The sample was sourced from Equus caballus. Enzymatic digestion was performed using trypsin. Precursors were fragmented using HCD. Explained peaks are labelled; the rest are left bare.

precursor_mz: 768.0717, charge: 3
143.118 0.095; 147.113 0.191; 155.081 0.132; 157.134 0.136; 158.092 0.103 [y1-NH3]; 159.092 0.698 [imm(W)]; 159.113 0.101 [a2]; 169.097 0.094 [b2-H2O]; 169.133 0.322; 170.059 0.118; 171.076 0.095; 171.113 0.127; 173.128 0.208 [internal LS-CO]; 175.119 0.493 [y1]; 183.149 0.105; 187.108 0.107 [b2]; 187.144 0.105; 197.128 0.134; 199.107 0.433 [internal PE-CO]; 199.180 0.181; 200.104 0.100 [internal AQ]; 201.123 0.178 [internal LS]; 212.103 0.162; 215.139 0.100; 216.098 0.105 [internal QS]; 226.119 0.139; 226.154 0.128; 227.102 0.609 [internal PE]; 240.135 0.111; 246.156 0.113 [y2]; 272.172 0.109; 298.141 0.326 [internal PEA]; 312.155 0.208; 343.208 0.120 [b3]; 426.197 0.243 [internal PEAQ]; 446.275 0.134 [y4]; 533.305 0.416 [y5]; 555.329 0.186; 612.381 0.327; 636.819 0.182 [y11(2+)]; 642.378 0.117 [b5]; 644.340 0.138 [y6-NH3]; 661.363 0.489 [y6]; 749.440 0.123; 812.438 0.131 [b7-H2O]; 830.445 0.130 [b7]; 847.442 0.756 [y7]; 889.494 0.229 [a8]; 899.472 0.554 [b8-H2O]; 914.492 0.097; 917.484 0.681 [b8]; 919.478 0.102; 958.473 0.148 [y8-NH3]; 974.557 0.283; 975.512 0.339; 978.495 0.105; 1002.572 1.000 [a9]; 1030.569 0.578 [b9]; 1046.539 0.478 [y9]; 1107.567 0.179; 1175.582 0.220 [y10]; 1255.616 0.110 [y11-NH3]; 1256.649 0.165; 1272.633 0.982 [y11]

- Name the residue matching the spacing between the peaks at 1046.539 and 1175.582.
  Spacing 129.043 -> glutamate (E), residue mass 129.043.

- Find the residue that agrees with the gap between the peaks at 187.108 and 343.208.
  Taking the difference yields 156.100, in agreement with arginine (R), residue mass 156.101.

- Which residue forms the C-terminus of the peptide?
  R = arginine.

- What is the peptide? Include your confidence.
  SVRWLSTSIPEAQWQSSLAR
Estimated probability: 0.99
Competing matches: nothing close

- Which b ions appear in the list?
  b2, b3, b5, b7, b8 and b9.

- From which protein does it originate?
  Fatty acid synthase (FASN, F7DDN1), residues 787 to 806.

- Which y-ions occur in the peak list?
  y1, y2, y4, y5, y6, y7, y9, y10 and y11.